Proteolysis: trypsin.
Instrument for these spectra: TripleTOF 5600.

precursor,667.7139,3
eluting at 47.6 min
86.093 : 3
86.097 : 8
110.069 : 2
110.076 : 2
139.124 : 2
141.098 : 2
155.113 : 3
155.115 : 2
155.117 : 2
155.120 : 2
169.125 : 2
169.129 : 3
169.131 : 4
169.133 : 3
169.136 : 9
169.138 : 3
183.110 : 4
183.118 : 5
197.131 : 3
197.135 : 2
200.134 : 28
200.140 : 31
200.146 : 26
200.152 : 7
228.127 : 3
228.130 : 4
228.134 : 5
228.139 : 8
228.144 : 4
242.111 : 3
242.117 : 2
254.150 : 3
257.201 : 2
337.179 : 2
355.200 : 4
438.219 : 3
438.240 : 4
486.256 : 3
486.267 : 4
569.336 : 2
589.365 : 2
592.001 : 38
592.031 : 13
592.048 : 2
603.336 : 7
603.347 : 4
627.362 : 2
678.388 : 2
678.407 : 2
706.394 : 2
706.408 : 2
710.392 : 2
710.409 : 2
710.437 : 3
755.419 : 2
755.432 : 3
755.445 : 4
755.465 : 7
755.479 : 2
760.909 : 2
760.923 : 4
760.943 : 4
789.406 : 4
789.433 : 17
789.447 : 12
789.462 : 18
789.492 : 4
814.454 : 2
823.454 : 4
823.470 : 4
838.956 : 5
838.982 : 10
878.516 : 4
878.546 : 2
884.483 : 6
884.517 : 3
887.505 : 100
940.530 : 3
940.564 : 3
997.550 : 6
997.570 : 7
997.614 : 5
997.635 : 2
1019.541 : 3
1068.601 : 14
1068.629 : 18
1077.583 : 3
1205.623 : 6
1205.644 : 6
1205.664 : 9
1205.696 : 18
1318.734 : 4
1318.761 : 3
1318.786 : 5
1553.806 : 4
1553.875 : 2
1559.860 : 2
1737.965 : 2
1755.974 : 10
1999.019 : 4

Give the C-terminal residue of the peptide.
That is lysine (K).

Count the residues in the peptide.
It has 20 residues.

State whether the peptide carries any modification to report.
None to report.

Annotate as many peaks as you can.
y6 at 486.27, y8 +LR at 755.45, y9 +E at 884.48, y10 +I at 997.57, y11 +A at 1068.63, y12 +H at 1205.66, y12 2+ at 603.34, y13 +I at 1318.76, y14 2+ +T at 710.41, y15 2+ +T at 760.92, y16 2+ +G at 789.45, y17 2+ +V at 838.98, y18 2+ +P at 887.51, y18 3+ at 592.00, b2 +NI at 228.13, y16-H2O at 1559.86, y18-H2O at 1755.97, a2 at 200.14, int PVG at 254.15, int PVGT at 355.20, imm. L/I at 86.10, imm. H at 110.07

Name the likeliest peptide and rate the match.
NIPVGTTIHAIELRPGGGAK (very strong)